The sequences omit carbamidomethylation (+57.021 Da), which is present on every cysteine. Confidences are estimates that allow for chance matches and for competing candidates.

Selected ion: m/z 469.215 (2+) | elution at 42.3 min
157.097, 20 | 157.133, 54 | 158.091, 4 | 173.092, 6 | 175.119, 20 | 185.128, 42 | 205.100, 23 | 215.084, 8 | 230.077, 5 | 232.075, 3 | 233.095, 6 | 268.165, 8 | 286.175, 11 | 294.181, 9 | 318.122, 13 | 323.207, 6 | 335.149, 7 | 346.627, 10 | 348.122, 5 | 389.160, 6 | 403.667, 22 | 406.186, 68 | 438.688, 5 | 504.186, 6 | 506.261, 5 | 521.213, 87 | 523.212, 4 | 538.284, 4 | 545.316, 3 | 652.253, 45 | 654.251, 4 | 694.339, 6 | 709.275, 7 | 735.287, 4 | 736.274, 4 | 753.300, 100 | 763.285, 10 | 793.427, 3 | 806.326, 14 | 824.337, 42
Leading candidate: LATMDACR
Reliability: confident
Mods: only the fixed ones; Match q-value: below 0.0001; Organism: Ruegeria pomeroyi; Residues the ladder does not order: none
Explained peaks: 157.133 -> a2 | 158.091 -> y1-NH3 | 173.092 -> internal-AT | 175.119 -> y1 | 185.128 -> b2 | 205.100 -> internal-TM-CO | 215.084 -> internal-TM-H2O | 232.075 -> internal-AC | 233.095 -> internal-TM | 268.165 -> b3-H2O | 286.175 -> b3 | 318.122 -> y2-NH3 | 335.149 -> y2 | 348.122 -> internal-TMD | 389.160 -> y3-NH3 | 403.667 -> y7-H2O 2+ | 406.186 -> y3 | 504.186 -> y4-NH3 | 521.213 -> y4 | 652.253 -> y5 | 735.287 -> y6-H2O | 736.274 -> y6-NH3 | 753.300 -> y6 | 806.326 -> y7-H2O | 824.337 -> y7

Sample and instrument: Organisms in this study: Alteromonas macleodii and Ruegeria pomeroyi DSS-3. Recorded for this sample: strain: DSS-3; material: cells; medium: acetate. For digestion, trypsin was used. The instrument used was Orbitrap Fusion.